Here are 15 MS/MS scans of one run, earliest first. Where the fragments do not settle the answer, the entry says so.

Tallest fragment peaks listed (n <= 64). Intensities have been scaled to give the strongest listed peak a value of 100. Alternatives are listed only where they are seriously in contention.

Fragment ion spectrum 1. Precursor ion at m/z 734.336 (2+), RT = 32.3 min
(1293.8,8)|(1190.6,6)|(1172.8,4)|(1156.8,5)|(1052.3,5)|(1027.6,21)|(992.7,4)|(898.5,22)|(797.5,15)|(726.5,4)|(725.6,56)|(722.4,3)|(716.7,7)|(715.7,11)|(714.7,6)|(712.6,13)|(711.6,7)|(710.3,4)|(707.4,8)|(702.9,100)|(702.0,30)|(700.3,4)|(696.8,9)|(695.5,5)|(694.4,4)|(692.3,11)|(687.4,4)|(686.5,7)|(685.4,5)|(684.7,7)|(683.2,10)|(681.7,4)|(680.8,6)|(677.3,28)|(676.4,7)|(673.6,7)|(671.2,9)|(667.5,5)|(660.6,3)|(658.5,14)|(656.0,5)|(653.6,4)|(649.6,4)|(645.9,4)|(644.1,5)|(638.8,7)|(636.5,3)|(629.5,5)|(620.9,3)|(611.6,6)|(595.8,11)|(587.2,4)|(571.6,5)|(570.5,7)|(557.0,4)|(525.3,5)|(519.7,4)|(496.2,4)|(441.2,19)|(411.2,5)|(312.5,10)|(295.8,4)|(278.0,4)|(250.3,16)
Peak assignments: y2 +HR (312.5), y3 +V (411.2), y4 +N (525.3), y7 +SNA (797.5), y8 +T (898.5), y9 +E (1027.6), y10 +Y (1190.6), y10++ (595.8), y11++ +Y (677.3), b3 +NYY (441.2), b4 +E (570.5), b5 +T (671.2), b11 (1293.8), a2 (250.3), parent-H2O++ (725.6)
Top candidate: NYYETSNANVHR (near certain, 99%)
Chemical formula: C62H90N20O22
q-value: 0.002

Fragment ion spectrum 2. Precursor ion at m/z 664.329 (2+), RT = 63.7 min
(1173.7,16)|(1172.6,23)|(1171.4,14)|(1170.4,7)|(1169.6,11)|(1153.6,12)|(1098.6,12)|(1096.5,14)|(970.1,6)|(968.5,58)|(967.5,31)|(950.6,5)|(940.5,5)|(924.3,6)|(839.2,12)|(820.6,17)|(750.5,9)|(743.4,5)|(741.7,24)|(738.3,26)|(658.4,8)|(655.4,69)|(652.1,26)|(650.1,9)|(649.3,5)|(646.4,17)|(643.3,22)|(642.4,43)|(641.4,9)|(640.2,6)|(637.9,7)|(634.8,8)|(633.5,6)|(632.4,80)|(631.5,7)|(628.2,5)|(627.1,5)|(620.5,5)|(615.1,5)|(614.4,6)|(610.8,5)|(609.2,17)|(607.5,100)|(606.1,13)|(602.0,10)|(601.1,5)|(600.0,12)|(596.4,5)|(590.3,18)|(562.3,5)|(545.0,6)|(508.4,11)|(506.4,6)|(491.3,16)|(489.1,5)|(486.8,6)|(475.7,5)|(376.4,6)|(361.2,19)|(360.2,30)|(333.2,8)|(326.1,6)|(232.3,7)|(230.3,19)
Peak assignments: y3 +GQR (360.2), y4 +Q[+0.9840] (489.1), y5 +T (590.3), y7 +TE (820.6), y8 +F (967.5), b2 +[+229.1629]-MF (508.4), b3 +T (609.2), b4 +E (738.3), b5 +T (839.2), b6 +Q[+0.9840] (968.5), b8 +GQ (1153.6), a1 (333.2), a6 (940.5), parent-H2O++ (655.4)
Top candidate: [+229.1629]-MFTETQ[+0.9840]GQR (near certain, 98%)
Chemical formula: C53[13C]4H91N14[15N]O19S
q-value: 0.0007

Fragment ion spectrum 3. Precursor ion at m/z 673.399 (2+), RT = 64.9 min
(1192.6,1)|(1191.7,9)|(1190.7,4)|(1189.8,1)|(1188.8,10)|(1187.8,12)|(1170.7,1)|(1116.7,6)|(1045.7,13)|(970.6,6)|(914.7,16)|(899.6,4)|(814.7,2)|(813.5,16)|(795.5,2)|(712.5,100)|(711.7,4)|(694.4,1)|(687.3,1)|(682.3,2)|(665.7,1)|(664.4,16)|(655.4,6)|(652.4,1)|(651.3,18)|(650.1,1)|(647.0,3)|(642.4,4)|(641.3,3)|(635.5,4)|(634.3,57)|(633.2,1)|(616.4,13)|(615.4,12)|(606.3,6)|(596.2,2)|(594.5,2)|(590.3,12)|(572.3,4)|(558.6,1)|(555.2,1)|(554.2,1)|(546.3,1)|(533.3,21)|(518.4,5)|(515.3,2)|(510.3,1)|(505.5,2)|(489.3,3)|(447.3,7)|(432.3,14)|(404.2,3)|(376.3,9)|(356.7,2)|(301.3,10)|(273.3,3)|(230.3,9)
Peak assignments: y1 +K[+229.1629] (376.3), y2 +A (447.3), y3 +A (518.4), y4 +P (615.4), y5 +P (712.5), y5++ (356.7), y6 +T (813.5), y7 +T (914.7), y8 +M (1045.7), b1 +[+229.1629]-A (301.3), b2 +M (432.3), b3 +T (533.3), b4 +T (634.3), b7 +PPA (899.6), b8 +A (970.6), b3-H2O (515.3), b4-H2O (616.4), a1 (273.3), a2 (404.2), a3 (505.5), a4 (606.3), parent-H2O++ (664.4), b4 13C (635.5), y6 13C (814.7)
Top candidate: [+229.1629]-AMTTPPAAK[+229.1629] (near certain, 99%)
Chemical formula: C54[13C]8H106N12[15N]2O16S
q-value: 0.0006

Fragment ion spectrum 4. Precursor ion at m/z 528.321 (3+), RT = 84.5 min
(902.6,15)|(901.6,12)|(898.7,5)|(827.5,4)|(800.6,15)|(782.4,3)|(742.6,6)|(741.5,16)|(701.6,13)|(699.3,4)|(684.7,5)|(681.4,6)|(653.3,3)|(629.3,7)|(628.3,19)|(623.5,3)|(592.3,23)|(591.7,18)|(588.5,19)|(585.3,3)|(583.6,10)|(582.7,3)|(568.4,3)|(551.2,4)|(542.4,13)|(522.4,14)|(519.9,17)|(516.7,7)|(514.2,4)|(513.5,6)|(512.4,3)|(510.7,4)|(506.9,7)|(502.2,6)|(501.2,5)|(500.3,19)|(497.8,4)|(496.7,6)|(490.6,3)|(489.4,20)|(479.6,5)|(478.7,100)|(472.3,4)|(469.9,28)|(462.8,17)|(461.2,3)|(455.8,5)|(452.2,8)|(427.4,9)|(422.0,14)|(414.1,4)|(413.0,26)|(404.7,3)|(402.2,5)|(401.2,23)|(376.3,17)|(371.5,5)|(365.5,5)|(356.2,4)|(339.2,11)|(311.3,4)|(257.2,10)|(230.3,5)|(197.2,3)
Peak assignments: y3 +PER (401.2), y4 +V (500.3), y5 +Q (628.3), y6 +L (741.5), b2 +K[+229.1629]N (472.3), b3 +L (585.3), b6++ +GSI (422.0), b7++ +L (478.7), b8++ +Q (542.4), b9++ +V (592.3), b6-H2O++ (413.0), parent-H2O+++ (522.4), y3 13C (402.2), y4 13C (501.2), y5 13C (629.3), y6 13C (742.6)
Top candidate: K[+229.1629]NLGSILQVPER (likely, 70%); alternatively [+229.1629]-KNLGSILQVPER (long shot, 10%)
Same sequence; the site is what is uncertain.

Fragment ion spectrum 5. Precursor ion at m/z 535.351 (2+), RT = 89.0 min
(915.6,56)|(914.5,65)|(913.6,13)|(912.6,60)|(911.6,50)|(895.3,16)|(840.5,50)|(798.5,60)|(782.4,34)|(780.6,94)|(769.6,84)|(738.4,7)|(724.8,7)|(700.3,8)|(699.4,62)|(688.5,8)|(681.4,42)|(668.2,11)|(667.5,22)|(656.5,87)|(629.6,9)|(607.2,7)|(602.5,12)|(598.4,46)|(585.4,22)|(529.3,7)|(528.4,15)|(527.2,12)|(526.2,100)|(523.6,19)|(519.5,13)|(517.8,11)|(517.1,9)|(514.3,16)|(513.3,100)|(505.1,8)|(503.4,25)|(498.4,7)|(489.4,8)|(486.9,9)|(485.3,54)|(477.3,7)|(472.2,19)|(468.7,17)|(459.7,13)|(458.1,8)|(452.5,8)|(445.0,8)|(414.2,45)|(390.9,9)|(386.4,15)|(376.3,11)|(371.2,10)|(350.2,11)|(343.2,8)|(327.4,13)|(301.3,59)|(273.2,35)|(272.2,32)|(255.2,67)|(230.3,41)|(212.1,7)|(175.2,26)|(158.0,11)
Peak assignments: y1 +R (175.2), y2 +P (272.2), y3 +V (371.2), y4 +T (472.2), y5 +L (585.4), y6 +A (656.5), y7 +I (769.6), b1 +[+229.1629]-A (301.3), b2 +I (414.2), b3 +A (485.3), b4 +L (598.4), b5 +T (699.4), b6 +V (798.5), y1-NH3 (158.0), b5-H2O (681.4), b6-H2O (780.6), a1 (273.2), a2 (386.4), parent-H2O++ (526.2), b5 13C (700.3)
Top candidate: [+229.1629]-AIALTVPR (near certain, 99%)
Chemical formula: C46[13C]4H89N12[15N]O12
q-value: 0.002

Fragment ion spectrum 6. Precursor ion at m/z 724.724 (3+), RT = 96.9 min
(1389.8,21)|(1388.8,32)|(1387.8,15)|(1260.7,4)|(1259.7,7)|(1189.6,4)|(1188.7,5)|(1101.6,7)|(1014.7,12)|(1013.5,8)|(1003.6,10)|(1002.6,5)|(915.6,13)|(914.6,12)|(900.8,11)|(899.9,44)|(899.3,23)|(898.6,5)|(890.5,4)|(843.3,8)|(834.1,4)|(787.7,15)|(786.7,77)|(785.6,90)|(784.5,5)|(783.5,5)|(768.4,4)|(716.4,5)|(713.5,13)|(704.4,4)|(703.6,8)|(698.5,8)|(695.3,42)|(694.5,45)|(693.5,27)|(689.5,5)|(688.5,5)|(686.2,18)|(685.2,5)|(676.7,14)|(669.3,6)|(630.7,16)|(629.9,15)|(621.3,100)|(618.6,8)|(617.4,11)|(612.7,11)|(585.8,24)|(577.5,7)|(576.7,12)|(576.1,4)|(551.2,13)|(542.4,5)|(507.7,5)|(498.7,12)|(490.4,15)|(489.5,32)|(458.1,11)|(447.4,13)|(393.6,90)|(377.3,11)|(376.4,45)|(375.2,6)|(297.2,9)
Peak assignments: y1 +K[+229.1629] (376.4), y2 +L (489.5), y3 +Q (617.4), y4 +A (688.5), y5 +P (785.6), y5++ (393.6), y6 +E (914.6), y6++ (458.1), b4 (783.5), b6 +TE (1013.5), b7++ +S (551.2), b9++ +SA (629.9), b10 +E (1387.8), b10++ (694.5), b14++ (899.3), y1 13C (377.3)
Top candidate: [+229.1629]-YYINTESSAEPAQLK[+229.1629] (near certain, 99%)
Chemical formula: C92[13C]8H156N20[15N]2O31
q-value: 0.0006

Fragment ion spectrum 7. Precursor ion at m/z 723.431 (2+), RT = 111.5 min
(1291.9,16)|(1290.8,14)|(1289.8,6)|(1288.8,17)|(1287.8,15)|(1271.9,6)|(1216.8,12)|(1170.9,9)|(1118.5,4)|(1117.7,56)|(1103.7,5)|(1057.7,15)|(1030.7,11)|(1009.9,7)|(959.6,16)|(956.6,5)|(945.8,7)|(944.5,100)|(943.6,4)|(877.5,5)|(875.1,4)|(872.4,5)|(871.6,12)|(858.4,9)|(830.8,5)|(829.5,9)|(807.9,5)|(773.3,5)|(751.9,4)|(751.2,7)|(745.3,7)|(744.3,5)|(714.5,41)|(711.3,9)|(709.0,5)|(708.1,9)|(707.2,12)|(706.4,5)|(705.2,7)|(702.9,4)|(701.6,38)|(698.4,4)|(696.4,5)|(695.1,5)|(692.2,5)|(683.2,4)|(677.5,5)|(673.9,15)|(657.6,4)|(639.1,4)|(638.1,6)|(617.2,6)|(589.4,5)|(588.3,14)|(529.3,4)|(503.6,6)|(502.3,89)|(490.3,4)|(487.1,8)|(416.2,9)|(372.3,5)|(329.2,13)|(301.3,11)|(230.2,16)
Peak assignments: y4 (502.3), y7 +IQD (858.4), y8 +T (959.6), y9 +A (1030.7), y10 +S (1117.7), b1 +[+229.1629]-V (329.2), b2 +S (416.2), b4 +AT (588.3), b5 +I (701.6), b6 +Q (829.5), b7 +D (944.5), b8 +I (1057.7), b10 +IT (1271.9), y3-NH3 (372.3), a1 (301.3), parent-H2O++ (714.5), b4 13C (589.4), y10 13C (1118.5)
Top candidate: [+229.1629]-VSATIQDIITR (near certain, 99%)
Chemical formula: C60[13C]4H113N16[15N]O20
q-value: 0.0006

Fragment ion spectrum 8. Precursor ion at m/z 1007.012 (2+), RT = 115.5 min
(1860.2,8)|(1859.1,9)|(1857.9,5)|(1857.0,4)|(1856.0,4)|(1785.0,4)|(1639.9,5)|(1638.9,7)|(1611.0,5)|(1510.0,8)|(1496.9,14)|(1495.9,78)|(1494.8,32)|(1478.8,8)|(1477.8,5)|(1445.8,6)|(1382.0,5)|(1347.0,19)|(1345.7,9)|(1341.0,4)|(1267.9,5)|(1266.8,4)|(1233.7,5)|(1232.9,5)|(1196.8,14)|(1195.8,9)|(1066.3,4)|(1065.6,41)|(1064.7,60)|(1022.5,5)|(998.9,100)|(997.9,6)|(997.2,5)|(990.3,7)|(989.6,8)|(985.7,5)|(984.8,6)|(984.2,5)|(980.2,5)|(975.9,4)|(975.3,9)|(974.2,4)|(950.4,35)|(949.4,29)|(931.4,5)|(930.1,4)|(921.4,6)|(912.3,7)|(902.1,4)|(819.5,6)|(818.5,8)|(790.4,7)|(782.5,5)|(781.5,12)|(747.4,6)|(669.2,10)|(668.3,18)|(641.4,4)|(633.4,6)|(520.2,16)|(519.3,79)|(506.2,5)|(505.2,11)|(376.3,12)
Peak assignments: y2 +EK[+229.1629] (505.2), y3 +Y (668.3), y4 +I (781.5), y6 +PW (1064.7), y7 +M (1195.8), y8 +A (1266.8), y10 +NN (1494.8), b3 +[+229.1629]-SSN[+0.9840] (519.3), b4 +N (633.4), b5 +N (747.4), b6 +A (818.5), b7 +M (949.4), b10 +PWI (1345.7), y10-NH3 (1477.8), b7-H2O (931.4), a6 (790.4), a7 (921.4), y1 or a2 (376.3), parent-H2O++ (997.9), parent-NH3++ (998.9), b3 13C (520.2), y3 13C (669.2), y4 13C (782.5), y6 13C (1065.6)
Top candidate: [+229.1629]-SSN[+0.9840]NNAMPWIYEK[+229.1629] (very likely, 95%)
Chemical formula: C84[13C]8H139N19[15N]2O27S
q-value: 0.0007

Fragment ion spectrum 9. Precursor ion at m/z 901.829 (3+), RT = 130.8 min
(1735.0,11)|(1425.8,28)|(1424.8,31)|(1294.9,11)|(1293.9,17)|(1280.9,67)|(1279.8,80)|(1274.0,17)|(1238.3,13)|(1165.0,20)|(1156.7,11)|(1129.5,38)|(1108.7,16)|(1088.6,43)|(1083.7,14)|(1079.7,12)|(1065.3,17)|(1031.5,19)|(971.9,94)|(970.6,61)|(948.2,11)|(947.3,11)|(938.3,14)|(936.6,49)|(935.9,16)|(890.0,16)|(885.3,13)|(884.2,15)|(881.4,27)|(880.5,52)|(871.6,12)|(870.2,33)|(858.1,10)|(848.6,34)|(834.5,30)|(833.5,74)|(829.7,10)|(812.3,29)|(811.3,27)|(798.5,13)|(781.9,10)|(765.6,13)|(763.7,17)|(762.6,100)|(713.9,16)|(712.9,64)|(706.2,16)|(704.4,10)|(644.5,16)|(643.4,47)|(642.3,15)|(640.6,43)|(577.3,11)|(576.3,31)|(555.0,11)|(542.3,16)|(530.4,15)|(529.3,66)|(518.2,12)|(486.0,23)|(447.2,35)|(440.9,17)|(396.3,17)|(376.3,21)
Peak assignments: y1 +K[+229.1629] (376.3), y2 +A (447.2), y3 +E (576.3), y4 +W (762.6), y5 +A (833.5), y6 +H (970.6), y6++ (486.0), y7 +I (1083.7), y7++ (542.3), y9 +PV (1279.8), y9++ (640.6), y10++ +M (706.2), y12++ +AN (798.5), y15++ +SPI (947.3), y17++ +PA (1031.5), b3 +[+229.1629]-ALD (529.3), b4 +N (643.4), b9 (1108.7), b9++ (555.0), b11 +AN (1293.9), b12 +M (1424.8), b12++ (712.9), b16++ (935.9), b17++ +A (971.9), b19++ +WE (1129.5), b20++ +A (1165.0), y15-H2O++ (938.3), b2-H2O (396.3), b7-H2O (880.5), b14++ or b6 (811.3), b3 13C (530.4), y3 13C (577.3), b4 13C (644.5), y4 13C (763.7), y5 13C (834.5), b7-H2O 13C (881.4), y9 13C (1280.9), b11 13C (1294.9), b12 13C (1425.8)
Top candidate: [+229.1629]-ALDNPASPIANMPVIHAWEAK[+229.1629] (near certain, 99%)
Chemical formula: C117[13C]8H197N29[15N]2O33S
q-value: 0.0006

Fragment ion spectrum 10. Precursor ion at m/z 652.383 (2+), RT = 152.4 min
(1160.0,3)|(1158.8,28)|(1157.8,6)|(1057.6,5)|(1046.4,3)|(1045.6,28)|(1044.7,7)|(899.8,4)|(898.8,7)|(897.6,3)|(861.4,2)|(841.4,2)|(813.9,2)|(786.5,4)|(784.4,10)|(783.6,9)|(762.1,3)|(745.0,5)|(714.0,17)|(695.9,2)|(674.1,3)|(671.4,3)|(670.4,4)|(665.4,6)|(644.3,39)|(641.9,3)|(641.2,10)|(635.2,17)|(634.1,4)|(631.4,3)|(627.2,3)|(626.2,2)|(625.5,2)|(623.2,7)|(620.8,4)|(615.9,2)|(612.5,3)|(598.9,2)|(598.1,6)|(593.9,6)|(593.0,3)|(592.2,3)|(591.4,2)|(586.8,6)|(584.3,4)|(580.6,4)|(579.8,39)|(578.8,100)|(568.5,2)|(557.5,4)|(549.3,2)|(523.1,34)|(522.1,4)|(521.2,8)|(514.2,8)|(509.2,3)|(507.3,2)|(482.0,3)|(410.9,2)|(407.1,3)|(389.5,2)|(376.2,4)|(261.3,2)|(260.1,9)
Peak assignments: y2 +IQ (260.1), y5 +GGF (521.2), y8 +NLL (861.4), b3 +[+229.1629]-VNN (557.5), b4 +L (670.4), b5 +L (783.6), b7 +GG (897.6), b8 +F (1044.7), b9 +I (1157.8), parent-NH3++ (644.3)
Top candidate: [+229.1629]-VNNLLGGFIQ (likely, 80%)

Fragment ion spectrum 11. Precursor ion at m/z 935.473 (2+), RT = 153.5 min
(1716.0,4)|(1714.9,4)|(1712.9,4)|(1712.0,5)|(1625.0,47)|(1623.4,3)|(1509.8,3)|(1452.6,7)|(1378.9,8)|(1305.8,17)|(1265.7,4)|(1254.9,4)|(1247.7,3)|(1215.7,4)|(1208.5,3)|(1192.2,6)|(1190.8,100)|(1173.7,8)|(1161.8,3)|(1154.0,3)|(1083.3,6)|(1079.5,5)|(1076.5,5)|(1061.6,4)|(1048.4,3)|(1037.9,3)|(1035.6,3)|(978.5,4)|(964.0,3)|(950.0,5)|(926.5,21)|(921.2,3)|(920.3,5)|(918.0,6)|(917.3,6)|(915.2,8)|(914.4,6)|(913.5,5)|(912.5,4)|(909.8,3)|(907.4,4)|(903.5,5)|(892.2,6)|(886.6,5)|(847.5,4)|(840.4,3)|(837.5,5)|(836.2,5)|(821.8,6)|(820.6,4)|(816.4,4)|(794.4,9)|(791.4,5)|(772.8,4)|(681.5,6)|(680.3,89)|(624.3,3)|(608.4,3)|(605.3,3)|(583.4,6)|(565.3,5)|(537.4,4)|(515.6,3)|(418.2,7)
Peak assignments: y5 (605.3), y6 +W (791.4), y9 +LAT (1076.5), y10 +N (1190.8), y11 +N[+0.9840] (1305.8), y12 +F (1452.6), b2 +[+229.1629]-ST (418.2), b3 +F (565.3), b4 +N[+0.9840] (680.3), b5 +N (794.4), b6 +L (907.4), b7 +A (978.5), b8 +T (1079.5), b9 +W (1265.7), b10 +L (1378.9), b11 +M (1509.8), b12 +D (1625.0), b8-H2O (1061.6), b9-H2O (1247.7), a3 (537.4), parent-H2O++ (926.5), b4 13C (681.5)
Top candidate: [+229.1629]-STFN[+0.9840]NLATWLMDAR (near certain, 99%)
Chemical formula: C80[13C]4H129N20[15N]O25S
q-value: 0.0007

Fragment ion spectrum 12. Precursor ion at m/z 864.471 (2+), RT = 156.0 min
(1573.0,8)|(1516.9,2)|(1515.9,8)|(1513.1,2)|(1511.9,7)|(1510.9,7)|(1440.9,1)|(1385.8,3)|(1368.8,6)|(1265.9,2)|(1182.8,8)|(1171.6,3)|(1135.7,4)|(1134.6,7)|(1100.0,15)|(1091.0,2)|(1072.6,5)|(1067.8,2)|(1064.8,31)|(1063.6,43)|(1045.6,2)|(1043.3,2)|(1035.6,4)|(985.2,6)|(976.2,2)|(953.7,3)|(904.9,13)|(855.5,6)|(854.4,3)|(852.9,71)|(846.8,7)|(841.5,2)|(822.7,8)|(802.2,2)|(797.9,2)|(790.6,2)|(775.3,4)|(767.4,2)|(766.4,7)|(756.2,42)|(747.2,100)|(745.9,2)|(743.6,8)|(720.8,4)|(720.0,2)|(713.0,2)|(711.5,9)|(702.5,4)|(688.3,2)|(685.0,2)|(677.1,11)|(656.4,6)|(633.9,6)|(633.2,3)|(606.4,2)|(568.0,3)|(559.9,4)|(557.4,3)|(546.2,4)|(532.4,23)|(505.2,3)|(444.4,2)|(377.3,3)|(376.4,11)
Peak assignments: y4 (546.2), y7 +GGD (775.3), y10 +SPI (1072.6), y11 +V (1171.6), y13 +TL (1385.8), b2 +[+229.1629]-IT (444.4), b3 +L (557.4), b4 +V (656.4), b5 +S (743.6), b7 +PI (953.7), b9 +GG (1067.8), b10 +D (1182.8), b11 +W (1368.8), b12 +F (1515.9), b13 +G (1573.0), b6-H2O (822.7), parent-H2O++ (855.5), b12 13C (1516.9)
Top candidate: [+229.1629]-ITLVSPIGGDWFGH (very likely, 90%)
Chemical formula: C79[13C]4H123N18[15N]O21
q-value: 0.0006

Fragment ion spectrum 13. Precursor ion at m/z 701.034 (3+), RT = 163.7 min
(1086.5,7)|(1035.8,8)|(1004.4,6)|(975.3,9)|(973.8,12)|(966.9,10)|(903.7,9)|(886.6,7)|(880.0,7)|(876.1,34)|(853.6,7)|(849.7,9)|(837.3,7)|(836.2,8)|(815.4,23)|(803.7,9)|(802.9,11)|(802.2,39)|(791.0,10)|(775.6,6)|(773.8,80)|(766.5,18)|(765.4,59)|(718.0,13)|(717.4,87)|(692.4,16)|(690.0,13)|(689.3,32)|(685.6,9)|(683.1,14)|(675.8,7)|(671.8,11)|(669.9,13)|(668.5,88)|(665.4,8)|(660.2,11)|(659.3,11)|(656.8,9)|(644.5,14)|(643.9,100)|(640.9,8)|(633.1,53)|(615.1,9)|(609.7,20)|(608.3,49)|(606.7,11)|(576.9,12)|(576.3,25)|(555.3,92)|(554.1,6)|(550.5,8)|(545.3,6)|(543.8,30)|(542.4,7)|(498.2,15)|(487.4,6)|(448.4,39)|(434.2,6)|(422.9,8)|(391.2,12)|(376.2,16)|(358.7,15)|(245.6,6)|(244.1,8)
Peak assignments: y4 (434.2), y6 +FS (668.5), y7 +P (765.4), b8++ (576.9), b11++ +LAP (717.4), b12++ +F (791.0), b10-H2O++ (660.2), y7 13C (766.5)
Top candidate: [+229.1629]-AQ[+0.9840]ISVEFFLAPFSGSDR (long shot, 20%); alternatively [+229.1629]-AQISVEFFLAPFSGSDR via the M+1 peak (long shot, 10%)
The extra dalton could be deamidation or an isotope peak.

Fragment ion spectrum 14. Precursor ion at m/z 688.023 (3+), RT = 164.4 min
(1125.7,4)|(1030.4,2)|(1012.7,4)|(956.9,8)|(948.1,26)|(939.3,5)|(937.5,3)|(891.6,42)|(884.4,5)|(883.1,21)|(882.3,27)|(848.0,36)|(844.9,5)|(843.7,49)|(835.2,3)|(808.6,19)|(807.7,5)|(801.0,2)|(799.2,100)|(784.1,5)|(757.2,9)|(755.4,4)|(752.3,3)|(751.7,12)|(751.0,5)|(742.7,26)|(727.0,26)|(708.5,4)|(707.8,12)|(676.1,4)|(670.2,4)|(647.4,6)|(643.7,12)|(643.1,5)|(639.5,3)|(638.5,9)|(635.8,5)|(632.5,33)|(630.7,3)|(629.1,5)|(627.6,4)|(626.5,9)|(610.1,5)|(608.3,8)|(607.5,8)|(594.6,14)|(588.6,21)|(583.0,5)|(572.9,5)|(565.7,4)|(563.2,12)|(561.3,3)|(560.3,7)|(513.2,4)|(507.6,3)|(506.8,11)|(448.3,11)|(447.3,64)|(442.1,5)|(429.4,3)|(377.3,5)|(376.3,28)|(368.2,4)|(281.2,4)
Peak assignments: y2 +MM (281.2), y3 +S (368.2), y5 +NQ (610.1), y8 +QQA (937.5), b3 +[+229.1629]-IAV (513.2), b4 +I (626.5), b5 +E (755.4), b7 +QE (1012.7), b7++ (506.8), b8 +L (1125.7), b8++ (563.2), b11++ +QQA (727.0), b12++ +N (784.1), b13++ +Q (848.0), b14++ +S (891.6), b15-H2O++ (948.1)
Top candidate: [+229.1629]-IAVIEQELQQANQSMM (very likely, 90%)
Chemical formula: C84[13C]4H149N22[15N]O29S2
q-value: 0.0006

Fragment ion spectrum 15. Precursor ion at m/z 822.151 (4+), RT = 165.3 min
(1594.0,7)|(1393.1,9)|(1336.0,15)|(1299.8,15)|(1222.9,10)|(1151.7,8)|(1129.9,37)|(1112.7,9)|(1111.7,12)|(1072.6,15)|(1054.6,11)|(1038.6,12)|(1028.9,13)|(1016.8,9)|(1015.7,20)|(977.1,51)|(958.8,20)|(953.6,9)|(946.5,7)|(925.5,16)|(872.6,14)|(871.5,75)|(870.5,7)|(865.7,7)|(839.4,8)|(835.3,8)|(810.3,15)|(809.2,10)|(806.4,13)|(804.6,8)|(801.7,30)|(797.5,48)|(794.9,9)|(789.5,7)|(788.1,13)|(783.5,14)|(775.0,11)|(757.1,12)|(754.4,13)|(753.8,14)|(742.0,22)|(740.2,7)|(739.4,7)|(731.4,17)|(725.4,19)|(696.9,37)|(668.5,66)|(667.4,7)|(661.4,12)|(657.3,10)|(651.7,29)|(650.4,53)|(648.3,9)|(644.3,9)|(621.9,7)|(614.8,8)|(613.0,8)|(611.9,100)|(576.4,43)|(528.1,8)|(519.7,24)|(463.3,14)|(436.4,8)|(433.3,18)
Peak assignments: -
Top candidate: unknown

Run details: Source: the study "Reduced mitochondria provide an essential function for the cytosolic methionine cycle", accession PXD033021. Sample from Paratrimastix pyriformis. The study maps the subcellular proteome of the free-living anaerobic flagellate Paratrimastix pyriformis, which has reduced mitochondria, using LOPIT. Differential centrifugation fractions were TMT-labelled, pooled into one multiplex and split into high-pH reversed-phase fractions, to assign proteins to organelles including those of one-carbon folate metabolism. Sample conditions: material: cells; tmt channels: differential centrifugation subcellular fractions (LOPIT). Proteolytic enzyme: trypsin. Measured on Orbitrap Fusion (CID). Expect fragment mass errors of up to 0.5 m/z.